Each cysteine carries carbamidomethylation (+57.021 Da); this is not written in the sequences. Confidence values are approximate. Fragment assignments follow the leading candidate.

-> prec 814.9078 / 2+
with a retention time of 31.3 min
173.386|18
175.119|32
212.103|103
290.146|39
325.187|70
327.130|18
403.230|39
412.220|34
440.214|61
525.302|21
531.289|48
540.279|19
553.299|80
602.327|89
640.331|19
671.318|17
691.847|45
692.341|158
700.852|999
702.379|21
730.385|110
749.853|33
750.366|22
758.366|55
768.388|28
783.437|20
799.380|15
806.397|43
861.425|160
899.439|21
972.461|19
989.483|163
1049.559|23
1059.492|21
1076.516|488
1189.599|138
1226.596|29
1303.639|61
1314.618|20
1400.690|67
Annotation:
175.119 → y_1
290.146 → y_2
403.230 → y_3
531.289 → y_4
602.327 → y_5
730.385 → y_6
861.425 → y_7
989.483 → y_8
1076.516 → y_9
1189.599 → y_10
1303.639 → y_11
1400.690 → y_12
700.852 → y_12^2+
758.366 → y_13^2+
440.214 → b_4
553.299 → b_5
640.331 → b_6
768.388 → b_7
972.461 → y_8-NH3
1059.492 → y_9-NH3
691.847 → y_12-H2O^2+
692.341 → y_12-NH3^2+
749.853 → y_13-NH3^2+
412.220 → a_4
525.302 → a_5
806.397 → parent-NH3^2+
212.103 → internal-PN
325.187 → internal-PNL
327.130 → internal-DPN
540.279 → internal-PNLSQ
671.318 → internal-PNLSQM
Hits:
1) IDPNLSQMQAQIDR (prob. 99%)
Modified residues: none
Calculated mass: 1627.7988 Da
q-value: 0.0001
Order not shown by the fragments: none

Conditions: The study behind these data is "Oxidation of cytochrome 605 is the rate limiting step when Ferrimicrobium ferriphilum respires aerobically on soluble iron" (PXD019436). The biological source of the sample is Ferrimicrobium acidiphilum DSM 19497. Sample details: run type: fraction series; strain: DSM 19497; material: cells; fraction: basic reverse phase fraction 08. Protein digestion was performed with trypsin. Instrument used: Orbitrap Fusion. Fragmentation used: HCD.